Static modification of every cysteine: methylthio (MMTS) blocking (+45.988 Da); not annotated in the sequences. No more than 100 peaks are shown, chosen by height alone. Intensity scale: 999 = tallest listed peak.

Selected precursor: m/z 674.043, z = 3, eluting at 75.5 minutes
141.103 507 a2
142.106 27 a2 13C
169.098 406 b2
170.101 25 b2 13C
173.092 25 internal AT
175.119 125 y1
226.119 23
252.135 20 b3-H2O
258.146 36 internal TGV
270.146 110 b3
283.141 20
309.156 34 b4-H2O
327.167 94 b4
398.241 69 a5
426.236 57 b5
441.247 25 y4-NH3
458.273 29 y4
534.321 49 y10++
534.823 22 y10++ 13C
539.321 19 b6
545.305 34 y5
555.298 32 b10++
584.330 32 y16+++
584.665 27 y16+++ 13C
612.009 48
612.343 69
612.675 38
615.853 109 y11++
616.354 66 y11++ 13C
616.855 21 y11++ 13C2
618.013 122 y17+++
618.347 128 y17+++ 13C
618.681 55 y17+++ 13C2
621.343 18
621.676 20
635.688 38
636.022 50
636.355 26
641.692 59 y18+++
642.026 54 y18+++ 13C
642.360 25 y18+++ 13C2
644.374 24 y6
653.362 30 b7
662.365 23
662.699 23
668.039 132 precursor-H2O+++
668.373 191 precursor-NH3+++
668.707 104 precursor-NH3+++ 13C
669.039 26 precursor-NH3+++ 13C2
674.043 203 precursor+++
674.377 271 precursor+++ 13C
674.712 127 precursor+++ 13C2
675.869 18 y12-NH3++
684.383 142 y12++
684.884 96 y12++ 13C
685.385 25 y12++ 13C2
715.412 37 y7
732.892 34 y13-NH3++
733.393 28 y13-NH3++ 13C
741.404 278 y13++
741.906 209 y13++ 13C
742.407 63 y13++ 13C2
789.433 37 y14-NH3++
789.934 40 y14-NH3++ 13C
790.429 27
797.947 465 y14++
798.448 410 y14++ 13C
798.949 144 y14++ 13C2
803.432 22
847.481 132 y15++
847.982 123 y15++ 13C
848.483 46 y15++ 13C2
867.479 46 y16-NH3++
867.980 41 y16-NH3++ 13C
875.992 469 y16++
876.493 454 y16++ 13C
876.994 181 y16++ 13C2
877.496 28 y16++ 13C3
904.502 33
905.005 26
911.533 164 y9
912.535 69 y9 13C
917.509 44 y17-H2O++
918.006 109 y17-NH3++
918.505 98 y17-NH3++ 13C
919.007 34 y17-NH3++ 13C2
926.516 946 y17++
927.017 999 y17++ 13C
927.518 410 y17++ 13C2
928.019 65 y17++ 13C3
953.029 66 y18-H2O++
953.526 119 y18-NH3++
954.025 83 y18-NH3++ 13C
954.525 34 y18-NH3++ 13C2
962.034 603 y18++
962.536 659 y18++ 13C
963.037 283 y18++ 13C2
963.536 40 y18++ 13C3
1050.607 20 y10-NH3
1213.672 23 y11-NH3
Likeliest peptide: PATGVLNHYRPVAVSPSVR
P(correct): 0.99
Runners-up: none close
Modifications: none | Calculated mass: 2019.1014 Da | Bond coverage: 15 of 18 | Observed mass: 2019.107 Da | Cleavage: one end was not made by the enzyme | Order taken from the database: P11-V12, P16-V18

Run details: Species sampled: Arabidopsis thaliana. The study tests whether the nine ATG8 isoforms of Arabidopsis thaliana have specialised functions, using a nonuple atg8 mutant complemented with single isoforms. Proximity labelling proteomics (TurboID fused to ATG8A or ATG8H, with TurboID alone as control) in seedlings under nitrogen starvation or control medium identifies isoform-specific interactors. Experimental condition: strain: Col-0; material: seedlings, 7-day-old; extract: streptavidin pull-down of biotinylated proteins, on-bead trypsin digest. The digest was prepared with trypsin. Fragment spectra were generated by HCD and measured on Orbitrap Exploris 480.